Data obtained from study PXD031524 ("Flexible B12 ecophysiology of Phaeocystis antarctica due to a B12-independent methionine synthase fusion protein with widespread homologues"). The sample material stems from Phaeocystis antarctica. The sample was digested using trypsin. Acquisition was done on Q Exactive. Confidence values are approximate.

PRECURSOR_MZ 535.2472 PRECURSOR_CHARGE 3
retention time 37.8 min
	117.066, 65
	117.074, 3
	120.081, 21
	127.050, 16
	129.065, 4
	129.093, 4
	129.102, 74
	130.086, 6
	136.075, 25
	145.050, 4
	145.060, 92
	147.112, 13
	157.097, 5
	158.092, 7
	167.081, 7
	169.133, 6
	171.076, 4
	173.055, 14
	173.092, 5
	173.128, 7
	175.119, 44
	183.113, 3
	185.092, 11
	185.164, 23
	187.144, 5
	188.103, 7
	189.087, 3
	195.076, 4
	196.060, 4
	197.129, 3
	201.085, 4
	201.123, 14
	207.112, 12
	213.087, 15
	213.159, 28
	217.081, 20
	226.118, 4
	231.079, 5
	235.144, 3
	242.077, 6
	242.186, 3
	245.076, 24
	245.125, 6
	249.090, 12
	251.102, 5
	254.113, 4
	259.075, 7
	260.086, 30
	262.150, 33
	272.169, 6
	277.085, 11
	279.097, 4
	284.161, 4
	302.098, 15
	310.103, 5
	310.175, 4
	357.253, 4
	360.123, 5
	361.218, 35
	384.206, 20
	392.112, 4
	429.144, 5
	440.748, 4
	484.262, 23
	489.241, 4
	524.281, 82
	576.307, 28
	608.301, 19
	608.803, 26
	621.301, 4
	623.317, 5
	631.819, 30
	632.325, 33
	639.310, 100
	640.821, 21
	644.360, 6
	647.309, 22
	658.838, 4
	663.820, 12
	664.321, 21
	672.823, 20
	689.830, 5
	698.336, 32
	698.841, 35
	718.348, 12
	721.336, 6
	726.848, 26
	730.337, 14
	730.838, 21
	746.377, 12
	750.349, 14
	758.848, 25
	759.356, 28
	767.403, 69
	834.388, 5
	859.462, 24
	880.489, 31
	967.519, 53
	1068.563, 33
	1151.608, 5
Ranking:
1. SGDEM[Oxidation]TSLKDYVSR, confident, 99%
Calculated monoisotopic mass: 1602.7196 Da
Mass error: +0.1 ppm
Intensity explained: 70%
Bond coverage: 13 of 13
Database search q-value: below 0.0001
Neutral mass: 1602.720 Da
Residues whose order the peaks leave open: none
Fragment matches: 117.066 -> a2 | 127.050 -> b2-H2O | 136.075 -> imm Y | 145.060 -> b2 | 158.092 -> y1-NH3 | 171.076 -> internal-TS-H2O | 173.055 -> internal-GD | 173.128 -> internal-SL-CO | 175.119 -> y1 | 183.113 -> internal-SL-H2O | 189.087 -> internal-TS | 201.123 -> internal-SL | 217.081 -> internal-DE-CO | 231.079 -> internal-M[Oxidation]T-H2O | 242.077 -> b3-H2O | 242.186 -> internal-LK | 245.076 -> internal-DE | 245.125 -> y2-NH3 | 249.090 -> internal-M[Oxidation]T | 251.102 -> internal-DY-CO | 259.075 -> internal-EM[Oxidation]-H2O | 260.086 -> b3 | 262.150 -> y2 | 277.085 -> internal-EM[Oxidation] | 279.097 -> internal-DY | 302.098 -> internal-GDE | 361.218 -> y3 | 384.206 -> y6^2 | 392.112 -> internal-DEM[Oxidation] | 440.748 -> y7^2 | 484.262 -> y8^2 | 524.281 -> y4 | 576.307 -> y10-CH4SO^2 | 608.301 -> y10^2 | 608.803 -> y10^2 iso1 | 621.301 -> y5-H2O | 639.310 -> y5 | 663.820 -> y11-H2O^2 | 672.823 -> y11^2 | 698.336 -> y12-CH4SO^2 | 698.841 -> y12-CH4SO^2 iso1 | 721.336 -> y12-H2O^2 | 726.848 -> y13-CH4SO^2 | 730.337 -> y12^2 | 730.838 -> y12^2 iso1 | 758.848 -> y13^2 | 759.356 -> y13^2 iso1 | 767.403 -> y6 | 880.489 -> y7 | 967.519 -> y8 | 1068.563 -> y9 | 1151.608 -> y10-CH4SO